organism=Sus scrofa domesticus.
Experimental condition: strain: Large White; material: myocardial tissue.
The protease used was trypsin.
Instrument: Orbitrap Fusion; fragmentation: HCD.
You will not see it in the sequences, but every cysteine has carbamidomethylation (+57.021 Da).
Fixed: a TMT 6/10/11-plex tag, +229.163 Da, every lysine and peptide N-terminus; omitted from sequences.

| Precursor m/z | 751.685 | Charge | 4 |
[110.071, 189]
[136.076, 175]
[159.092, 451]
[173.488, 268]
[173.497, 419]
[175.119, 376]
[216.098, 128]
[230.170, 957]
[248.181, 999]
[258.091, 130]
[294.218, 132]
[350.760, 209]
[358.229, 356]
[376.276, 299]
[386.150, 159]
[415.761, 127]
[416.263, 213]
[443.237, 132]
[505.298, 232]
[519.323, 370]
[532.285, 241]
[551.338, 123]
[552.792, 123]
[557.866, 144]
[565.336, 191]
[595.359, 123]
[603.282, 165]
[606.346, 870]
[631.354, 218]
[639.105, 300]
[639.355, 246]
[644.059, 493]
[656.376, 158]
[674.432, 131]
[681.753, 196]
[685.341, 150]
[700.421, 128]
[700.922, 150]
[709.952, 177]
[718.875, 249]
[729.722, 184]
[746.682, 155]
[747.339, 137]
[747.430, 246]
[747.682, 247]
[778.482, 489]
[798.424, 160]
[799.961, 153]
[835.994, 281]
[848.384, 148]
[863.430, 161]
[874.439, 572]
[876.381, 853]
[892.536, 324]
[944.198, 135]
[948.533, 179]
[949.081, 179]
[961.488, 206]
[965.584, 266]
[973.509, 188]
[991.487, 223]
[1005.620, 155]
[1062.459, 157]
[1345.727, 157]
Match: KLISVDKEQSNIYLQNGPNR
Match confidence: 90%
Elemental formula: C124[13C]12H226N33[15N]3O39
Matched intensity: 24%
Bond coverage: 9 of 19
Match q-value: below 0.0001
Precursor neutral mass: 3002.711 Da
Explained peaks: 136.08 is Imm-Y, 175.12 is y1, 230.17 is cleaved tag, 294.22 is b1^2, 350.76 is b2^2, 443.24 is y4, 557.87 is b6^2, 644.06 is b11^3, 681.75 is b12^3, 685.34 is y6, 747.43 is parent-NH3^4, 747.68 is parent-NH3^4+i, 798.42 is y7, 961.49 is y8, 965.58 is b11^2